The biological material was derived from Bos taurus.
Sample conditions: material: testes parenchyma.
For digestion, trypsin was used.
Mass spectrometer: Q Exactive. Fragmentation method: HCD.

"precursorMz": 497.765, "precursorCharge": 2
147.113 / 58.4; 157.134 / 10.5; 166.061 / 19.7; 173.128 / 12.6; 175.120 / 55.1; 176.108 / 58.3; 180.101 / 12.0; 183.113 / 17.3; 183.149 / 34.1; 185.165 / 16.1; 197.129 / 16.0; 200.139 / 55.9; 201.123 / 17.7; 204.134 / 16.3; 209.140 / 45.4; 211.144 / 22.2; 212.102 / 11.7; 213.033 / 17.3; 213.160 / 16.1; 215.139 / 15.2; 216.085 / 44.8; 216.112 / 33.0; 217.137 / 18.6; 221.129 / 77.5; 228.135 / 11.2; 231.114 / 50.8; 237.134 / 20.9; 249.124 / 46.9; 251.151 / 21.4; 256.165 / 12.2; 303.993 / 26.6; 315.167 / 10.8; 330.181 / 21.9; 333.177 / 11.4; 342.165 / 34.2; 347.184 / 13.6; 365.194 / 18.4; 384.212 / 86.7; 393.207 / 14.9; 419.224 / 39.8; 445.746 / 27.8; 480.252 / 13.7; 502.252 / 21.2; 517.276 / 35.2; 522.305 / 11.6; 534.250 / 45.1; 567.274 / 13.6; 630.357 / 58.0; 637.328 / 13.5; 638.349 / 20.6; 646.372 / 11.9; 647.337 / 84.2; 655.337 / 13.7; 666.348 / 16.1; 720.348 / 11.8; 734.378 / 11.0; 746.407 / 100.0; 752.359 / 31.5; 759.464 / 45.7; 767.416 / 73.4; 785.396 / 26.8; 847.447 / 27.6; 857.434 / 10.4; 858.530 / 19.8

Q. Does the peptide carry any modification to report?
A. Modifications to report: none.

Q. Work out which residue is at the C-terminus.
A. K = lysine.

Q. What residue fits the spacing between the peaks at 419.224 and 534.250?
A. Delta = 115.026; match: aspartate (D) (residue mass 115.027).

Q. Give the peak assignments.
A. [(147.113, "y_1"), (204.134, "y_2"), (221.129, "a_2"), (231.114, "b_2-H2O"), (249.124, "b_2"), (315.167, "y_3-NH3"), (330.181, "b_3-H2O"), (365.194, "y_7-NH3++"), (419.224, "y_4"), (534.250, "y_5"), (647.337, "y_6"), (746.407, "y_7"), (847.447, "y_8")]

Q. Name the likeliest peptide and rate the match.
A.
1) FTVLDSQGK (0.99)

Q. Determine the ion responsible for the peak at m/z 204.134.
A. The ion observed at m/z 204.134 is y_2. It represents the last 2 residues (GK), charge 1+.

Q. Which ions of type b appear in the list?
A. b2.